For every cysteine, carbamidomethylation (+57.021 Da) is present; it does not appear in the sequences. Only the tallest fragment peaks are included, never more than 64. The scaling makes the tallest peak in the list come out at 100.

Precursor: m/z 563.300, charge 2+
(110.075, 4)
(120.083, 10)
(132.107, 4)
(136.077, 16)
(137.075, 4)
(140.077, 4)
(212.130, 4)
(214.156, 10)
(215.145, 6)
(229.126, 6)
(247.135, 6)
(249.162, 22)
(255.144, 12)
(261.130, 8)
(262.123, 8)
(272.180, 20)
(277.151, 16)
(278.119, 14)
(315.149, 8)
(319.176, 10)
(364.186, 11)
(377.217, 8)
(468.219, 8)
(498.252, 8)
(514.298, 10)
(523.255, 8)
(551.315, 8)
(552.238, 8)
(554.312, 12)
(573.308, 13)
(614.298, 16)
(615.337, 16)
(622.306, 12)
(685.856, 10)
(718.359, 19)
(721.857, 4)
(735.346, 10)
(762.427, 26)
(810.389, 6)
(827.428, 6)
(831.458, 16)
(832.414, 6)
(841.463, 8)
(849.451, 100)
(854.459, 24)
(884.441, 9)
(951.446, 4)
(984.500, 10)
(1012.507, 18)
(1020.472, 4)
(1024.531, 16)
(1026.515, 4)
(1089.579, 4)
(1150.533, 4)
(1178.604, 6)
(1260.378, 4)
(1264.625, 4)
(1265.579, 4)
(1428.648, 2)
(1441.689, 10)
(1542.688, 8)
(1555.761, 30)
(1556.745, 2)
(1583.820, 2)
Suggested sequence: IYSFTLEPR, 0.99
PTMs: none | Chemical formula: C53H80N12O15 | Explained intensity: 49% | Bond coverage: 7 of 8
Identified fragments: 120.08 (F immonium), 136.08 (Y immonium), 249.16 (a2), 255.14 (y2-NH3), 272.18 (y2), 277.15 (b2), 364.19 (b3), 498.25 (y8-NH3++), 514.30 (y4), 554.31 (prec-H2O++), 615.34 (y5), 762.43 (y6), 831.46 (y7-H2O), 832.41 (y7-NH3), 849.45 (y7), 854.46 (b7), 951.45 (b8), 1012.51 (y8)

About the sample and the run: Peptides were produced with trypsin as the protease.